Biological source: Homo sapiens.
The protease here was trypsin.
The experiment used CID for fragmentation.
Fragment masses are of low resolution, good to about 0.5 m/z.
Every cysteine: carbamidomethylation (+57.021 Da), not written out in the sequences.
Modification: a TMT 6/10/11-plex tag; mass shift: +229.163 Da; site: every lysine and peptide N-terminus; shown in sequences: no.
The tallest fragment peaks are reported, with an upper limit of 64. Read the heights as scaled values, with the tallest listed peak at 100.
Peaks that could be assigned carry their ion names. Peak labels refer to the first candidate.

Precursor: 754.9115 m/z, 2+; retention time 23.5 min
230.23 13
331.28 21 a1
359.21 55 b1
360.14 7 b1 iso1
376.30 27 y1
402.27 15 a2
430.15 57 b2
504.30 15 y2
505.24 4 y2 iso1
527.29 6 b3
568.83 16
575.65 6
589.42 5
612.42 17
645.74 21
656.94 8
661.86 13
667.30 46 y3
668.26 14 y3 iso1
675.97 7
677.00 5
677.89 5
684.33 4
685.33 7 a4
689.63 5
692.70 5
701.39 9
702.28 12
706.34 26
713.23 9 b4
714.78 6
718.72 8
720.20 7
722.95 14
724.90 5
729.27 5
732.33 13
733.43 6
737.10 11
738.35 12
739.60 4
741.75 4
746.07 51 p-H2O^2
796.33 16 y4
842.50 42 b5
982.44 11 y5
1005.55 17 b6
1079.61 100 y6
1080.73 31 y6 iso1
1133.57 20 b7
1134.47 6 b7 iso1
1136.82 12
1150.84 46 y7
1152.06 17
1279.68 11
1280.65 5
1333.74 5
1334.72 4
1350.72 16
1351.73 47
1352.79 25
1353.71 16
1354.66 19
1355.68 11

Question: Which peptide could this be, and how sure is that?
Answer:
1. EAPWEYQK [high, 99%]

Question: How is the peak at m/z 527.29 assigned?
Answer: The identity of the m/z 527.29 peak is b3: the first 3 residues (EAP), charge 1+.

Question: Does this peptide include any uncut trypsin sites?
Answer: Zero missed sites.

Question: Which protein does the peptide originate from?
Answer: ATP-binding cassette sub-family C member 4 (ABCC4, O15439), residues 1022 to 1029.